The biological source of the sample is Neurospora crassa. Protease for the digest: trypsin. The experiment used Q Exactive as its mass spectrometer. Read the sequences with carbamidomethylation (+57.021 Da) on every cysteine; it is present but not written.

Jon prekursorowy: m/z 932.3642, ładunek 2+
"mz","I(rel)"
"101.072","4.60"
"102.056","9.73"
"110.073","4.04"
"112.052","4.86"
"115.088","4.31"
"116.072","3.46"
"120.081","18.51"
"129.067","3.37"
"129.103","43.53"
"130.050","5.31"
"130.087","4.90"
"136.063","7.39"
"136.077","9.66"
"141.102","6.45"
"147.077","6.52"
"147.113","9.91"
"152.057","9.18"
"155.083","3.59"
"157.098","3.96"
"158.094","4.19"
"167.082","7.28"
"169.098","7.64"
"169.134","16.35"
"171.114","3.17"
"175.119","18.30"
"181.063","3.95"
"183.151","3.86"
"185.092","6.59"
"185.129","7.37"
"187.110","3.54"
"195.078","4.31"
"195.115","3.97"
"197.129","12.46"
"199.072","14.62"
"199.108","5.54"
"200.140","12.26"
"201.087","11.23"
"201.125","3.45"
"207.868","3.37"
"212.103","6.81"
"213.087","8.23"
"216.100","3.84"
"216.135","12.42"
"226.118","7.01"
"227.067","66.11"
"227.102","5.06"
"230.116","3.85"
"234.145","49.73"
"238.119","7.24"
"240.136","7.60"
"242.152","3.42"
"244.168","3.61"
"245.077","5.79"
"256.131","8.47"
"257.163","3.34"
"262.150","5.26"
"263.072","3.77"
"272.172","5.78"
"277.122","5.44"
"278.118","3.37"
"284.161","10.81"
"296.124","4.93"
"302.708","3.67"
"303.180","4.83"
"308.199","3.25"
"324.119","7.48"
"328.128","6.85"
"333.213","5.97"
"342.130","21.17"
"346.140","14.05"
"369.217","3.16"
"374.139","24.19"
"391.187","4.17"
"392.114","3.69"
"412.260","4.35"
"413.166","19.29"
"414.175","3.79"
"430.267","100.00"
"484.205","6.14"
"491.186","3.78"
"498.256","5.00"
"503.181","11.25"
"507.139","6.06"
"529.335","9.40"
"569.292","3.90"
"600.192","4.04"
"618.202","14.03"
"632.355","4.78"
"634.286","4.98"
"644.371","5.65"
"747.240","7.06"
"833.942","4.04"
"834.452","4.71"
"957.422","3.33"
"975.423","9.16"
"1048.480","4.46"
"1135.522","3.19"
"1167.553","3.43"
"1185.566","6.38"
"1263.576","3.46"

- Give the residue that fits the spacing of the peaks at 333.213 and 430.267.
  The residue mass of proline (P) is 97.053, which matches the gap of 97.054.

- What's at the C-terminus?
  The residue is lysine (K).

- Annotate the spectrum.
  - y1+, 147.113
- y2+, 234.145
- y3+, 333.213
- y4+, 430.267
- y5+, 529.335
- y11+, 1263.576
- y1-H2O+, 129.103
- y1-NH3+, 130.087
- y2-H2O+, 216.135
- y4-H2O+, 412.260
- b2-H3PO4+, 227.067
- b3-H3PO4+, 374.139
- b4-H3PO4+, 503.181
- b5-H3PO4+, 618.202
- PVS internal, 284.161
- DEM[Oxidation] internal, 392.114
- DEM[Oxidation]D internal, 507.139
- immonium E, 102.056
- immonium F, 120.081

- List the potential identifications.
  [Acetyl]-S[Phospho]DFEDEM[Oxidation]DIDVPVSK (prob. 99%)